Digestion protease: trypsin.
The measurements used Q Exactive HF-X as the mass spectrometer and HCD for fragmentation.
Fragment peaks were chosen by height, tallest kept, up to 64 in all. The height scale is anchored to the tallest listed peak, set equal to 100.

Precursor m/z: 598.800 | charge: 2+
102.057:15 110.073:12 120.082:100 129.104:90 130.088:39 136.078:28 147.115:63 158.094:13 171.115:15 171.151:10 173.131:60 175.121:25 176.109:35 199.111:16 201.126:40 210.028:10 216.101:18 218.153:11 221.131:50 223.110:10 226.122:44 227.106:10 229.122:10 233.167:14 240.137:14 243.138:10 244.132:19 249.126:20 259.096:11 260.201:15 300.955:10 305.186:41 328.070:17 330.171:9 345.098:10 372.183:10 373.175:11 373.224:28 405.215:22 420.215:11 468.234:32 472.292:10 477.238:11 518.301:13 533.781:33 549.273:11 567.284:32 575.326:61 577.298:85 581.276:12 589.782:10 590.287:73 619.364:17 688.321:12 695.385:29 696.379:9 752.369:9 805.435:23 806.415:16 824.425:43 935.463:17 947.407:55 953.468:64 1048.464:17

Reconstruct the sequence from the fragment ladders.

The precursor m/z of 598.800 at charge 2+ translates to a neutral mass of 1195.585 Da.

y ladder, read from the C-terminal end, beginning with water plus a proton (19.018):
y1 147.115: +128.097 = K
y2 218.153: +71.038 = A
y3 305.186: +87.033 = S
y4 420.215: +115.029 = D
y5 567.284: +147.069 = F
y6 695.385: +128.101 = K
y7 824.425: +129.040 = E
y8 953.468: +129.043 = E
Subtracting the last y ion from MH+: 243.12 = tentatively D + K, or R + S, order unknown

b ladder, read from the N-terminal end, beginning with a proton (1.007):
b2 244.132: +243.125 = tentatively D + K, or R + S, order unknown
b3 373.175: +129.043 = E

Partial sequence: (243.125 Da)EEKFDSAK.

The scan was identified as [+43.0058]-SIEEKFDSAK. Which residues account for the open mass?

[+43.0058]-SI weighs 243.122, for the gap of 243.125.
The peptide's calculated mass is 1195.572 Da.

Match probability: 0.90
What each peak is:
* 147.12 = y1
* 218.15 = y2
* 305.19 = y3
* 420.22 = y4
* 567.28 = y5
* 695.39 = y6
* 824.43 = y7
* 953.47 = y8
* 477.24 = y8 2+
* 533.78 = y9 2+
* 244.13 = b2
* 373.18 = b3
* 129.10 = y1-H2O
* 130.09 = y1-NH3
* 201.13 = y2-NH3
* 549.27 = y5-H2O
* 806.42 = y7-H2O
* 935.46 = y8-H2O
* 468.23 = y8-H2O 2+
* 226.12 = b2-H2O
* 590.29 = p-NH3 2+
* 243.14 = IE internal
* 259.10 = EE internal
* 372.18 = IEE internal
* 405.22 = EKF internal
* 102.06 = Imm-E
* 120.08 = Imm-F